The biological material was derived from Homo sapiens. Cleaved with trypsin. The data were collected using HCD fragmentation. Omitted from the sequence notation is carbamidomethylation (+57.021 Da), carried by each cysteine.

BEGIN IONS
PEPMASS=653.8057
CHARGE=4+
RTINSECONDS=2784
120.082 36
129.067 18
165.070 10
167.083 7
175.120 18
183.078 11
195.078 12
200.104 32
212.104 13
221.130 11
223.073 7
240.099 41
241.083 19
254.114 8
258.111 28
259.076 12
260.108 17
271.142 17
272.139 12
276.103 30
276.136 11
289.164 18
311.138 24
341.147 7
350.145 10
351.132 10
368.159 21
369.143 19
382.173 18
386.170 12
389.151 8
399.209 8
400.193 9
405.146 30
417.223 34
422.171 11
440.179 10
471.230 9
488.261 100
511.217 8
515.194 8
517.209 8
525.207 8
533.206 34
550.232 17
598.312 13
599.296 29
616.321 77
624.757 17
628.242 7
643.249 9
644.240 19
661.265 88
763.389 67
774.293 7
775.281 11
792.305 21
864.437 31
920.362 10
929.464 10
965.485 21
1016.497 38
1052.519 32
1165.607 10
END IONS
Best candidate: M(ox)QEQQMQEQAAQLSTTFQAQNR
ID confidence: very high, 99%
Close rivals: none
Modifications: oxidation on M1; Molecular formula: C105H170N34O40S2; Monoisotopic mass: 2611.1755 Da; Error: +7.0 ppm; From protein: Guanylate-binding protein 5 (GBP5, Q96PP8); Organism: Homo sapiens; Neutral mass: 2611.194 Da
Peaks accounted for: 120.082 is immonium F, 175.120 is y1, 200.104 is int(QA), 212.104 is b2-CH4SO, 240.099 is int(QE-H2O), 258.111 is int(QE), 259.076 is b2-NH3, 260.108 is int(QM), 271.142 is int(QAA), 272.139 is y2-NH3, 276.103 is b2, 276.136 is int(FQ), 289.164 is y2, 341.147 is b3-CH4SO, 368.159 is int(QEQ-H2O), 386.170 is int(QEQ), 389.151 is int(MQE), 400.193 is y3-NH3, 405.146 is b3, 417.223 is y3, 471.230 is y4-NH3, 488.261 is y4, 515.194 is b4-H2O, 517.209 is int(EQQM), 533.206 is b4, 599.296 is y5-NH3, 616.321 is y5, 643.249 is b5-H2O, 644.240 is b5-NH3, 661.265 is b5, 763.389 is y6, 774.293 is b6-H2O, 775.281 is b6-NH3, 792.305 is b6, 864.437 is y7, 920.362 is b7, 965.485 is y8, 1052.519 is y9, 1165.607 is y10